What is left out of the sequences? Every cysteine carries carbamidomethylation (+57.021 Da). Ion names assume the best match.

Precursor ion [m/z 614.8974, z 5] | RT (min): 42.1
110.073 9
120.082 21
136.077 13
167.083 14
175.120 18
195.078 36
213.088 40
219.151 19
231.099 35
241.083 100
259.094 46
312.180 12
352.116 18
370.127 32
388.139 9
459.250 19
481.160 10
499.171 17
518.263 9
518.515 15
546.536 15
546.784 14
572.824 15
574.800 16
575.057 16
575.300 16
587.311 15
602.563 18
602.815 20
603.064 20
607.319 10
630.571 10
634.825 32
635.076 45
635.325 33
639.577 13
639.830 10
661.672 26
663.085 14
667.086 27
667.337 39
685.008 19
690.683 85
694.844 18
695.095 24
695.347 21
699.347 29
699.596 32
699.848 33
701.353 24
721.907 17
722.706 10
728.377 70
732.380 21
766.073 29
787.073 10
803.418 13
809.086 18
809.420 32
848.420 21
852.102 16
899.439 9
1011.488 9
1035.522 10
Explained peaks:
110.073,H immonium
120.082,F immonium
136.077,Y immonium
175.120,y1
231.099,a2
241.083,b2-H2O
259.094,b2
312.180,y2
370.127,b3-H2O
388.139,b3
459.250,y3
499.171,b4-H2O
587.311,y4
661.672,y15+++
690.683,y16+++
701.353,y5
728.377,y17+++
766.073,y18+++
809.086,y19+++
809.420,y19+++ M+1
848.420,y6
852.102,y20+++
899.439,y13++
1011.488,y7
1035.522,y16++
Peptide call: EEEEEELLSGKINRHEHYFNQFHR
Conf.: 0.99
Precursor mass error: +5.8 ppm; Explained intensity: 47%; Bond coverage: 16 of 23; Taxon: Homo sapiens; Order not shown by the fragments: G10-K11, I12-H17

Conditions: Biological source: Homo sapiens. Digestion: trypsin. Peptides were fragmented with HCD.